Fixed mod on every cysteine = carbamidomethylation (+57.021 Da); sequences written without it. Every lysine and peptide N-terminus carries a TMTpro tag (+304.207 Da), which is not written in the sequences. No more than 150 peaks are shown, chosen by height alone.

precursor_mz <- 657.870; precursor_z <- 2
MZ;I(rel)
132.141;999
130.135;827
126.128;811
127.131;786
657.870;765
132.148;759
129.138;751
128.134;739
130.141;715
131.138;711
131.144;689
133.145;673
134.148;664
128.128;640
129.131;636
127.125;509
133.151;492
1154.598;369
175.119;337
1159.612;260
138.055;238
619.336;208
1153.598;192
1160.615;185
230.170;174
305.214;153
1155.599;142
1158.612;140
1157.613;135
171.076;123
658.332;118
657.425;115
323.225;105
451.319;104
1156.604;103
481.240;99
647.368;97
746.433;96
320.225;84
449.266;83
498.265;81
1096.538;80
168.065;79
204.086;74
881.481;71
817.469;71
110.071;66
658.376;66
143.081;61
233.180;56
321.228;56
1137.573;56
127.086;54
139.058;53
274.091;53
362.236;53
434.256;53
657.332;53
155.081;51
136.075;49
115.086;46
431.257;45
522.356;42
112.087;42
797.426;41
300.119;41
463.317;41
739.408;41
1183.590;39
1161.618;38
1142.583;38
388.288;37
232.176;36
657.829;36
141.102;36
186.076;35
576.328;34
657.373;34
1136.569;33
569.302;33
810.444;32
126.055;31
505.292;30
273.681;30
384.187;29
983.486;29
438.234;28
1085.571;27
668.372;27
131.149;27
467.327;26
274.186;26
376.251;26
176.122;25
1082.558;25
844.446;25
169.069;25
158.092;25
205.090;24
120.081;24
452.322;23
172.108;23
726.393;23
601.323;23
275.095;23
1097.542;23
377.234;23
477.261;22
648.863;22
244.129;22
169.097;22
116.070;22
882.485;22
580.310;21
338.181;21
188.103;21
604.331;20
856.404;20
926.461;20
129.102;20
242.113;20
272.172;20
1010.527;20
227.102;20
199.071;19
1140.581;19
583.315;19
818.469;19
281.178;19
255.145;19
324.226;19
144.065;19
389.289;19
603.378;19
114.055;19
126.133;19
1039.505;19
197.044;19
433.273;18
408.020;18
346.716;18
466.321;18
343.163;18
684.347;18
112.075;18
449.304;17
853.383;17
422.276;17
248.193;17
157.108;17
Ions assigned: 112.087 immonium R-NH3 | 126.128 reporter | 126.133 reporter | 127.125 reporter | 127.131 reporter | 128.128 reporter | 128.134 reporter | 129.131 reporter | 129.138 reporter | 130.135 reporter | 130.141 reporter | 131.138 reporter | 131.144 reporter | 131.149 reporter | 132.141 reporter | 132.148 reporter | 133.145 reporter | 133.151 reporter | 134.148 reporter | 157.108 y1-H2O | 158.092 y1-NH3 | 175.119 y1 | 176.122 y1 13C | 305.214 whole tag | 384.187 y3-NH3 | 434.256 b1 | 481.240 y4-NH3 | 498.265 y4 | 505.292 b2 | 569.302 y5 | 576.328 b3 | 647.368 b4 | 648.863 parent-H2O²⁺ | 657.870 parent²⁺ | 658.376 parent²⁺ 13C | 668.372 y6 | 739.408 y7 | 746.433 b5 | 810.444 y8 | 817.469 b6 | 818.469 b6 13C | 881.481 y9 | 882.485 y9 13C
Shortlist:
1. EAAAVAPPER - 0.99
Modified residues: only the fixed ones
Protein: Neurabin-2 (PPP1R9B, Q96SB3)
Position in protein: 355-364
Neutral mass: 1313.725 Da

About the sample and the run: Sample organism: Homo sapiens. Proteolytic enzyme: trypsin. Setup: Orbitrap Exploris 480, HCD.